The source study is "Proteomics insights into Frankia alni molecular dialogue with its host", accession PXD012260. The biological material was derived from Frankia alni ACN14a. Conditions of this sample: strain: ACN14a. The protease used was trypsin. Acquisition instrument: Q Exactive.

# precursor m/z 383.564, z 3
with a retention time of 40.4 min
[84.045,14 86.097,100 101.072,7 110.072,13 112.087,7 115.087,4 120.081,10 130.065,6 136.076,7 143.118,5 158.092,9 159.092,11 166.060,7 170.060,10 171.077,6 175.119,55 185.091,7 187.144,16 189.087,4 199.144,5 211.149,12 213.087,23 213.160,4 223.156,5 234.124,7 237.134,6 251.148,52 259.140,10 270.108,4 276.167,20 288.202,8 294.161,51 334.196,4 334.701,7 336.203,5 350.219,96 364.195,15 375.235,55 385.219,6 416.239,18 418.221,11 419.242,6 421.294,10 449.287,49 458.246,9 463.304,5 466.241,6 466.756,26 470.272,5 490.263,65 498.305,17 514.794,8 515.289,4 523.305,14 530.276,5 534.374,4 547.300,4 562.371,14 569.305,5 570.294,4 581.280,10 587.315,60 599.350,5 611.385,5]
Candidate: LHVVIPDVTR (99%)
PTMs: none
Calculated monoisotopic mass: 1147.6713 Da
Explained intensity: 69%
Cleavages seen: 8 of 9
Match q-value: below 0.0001
Protein: Type II/type IV pathway secretion protein (FRAAL1319, Q0RR43)
Protein positions: 144-153
Labelled peaks:
- 86.097: imm(L/I)
- 110.072: imm(H)
- 112.087: imm(R-17)
- 158.092: y1-17
- 175.119: y1
- 185.091: int(PD-28)
- 199.144: int(VV)
- 213.087: int(PD)
- 213.160: int(VI)
- 223.156: a2
- 237.134: int(HV)
- 251.148: b2
- 259.140: y2-17
- 276.167: y2
- 294.161: y5^2
- 336.203: int(HVV)
- 350.219: b3
- 375.235: y3
- 421.294: a4
- 449.287: b4
- 490.263: y4
- 534.374: a5
- 562.371: b5
- 569.305: y5-18
- 570.294: y5-17
- 587.315: y5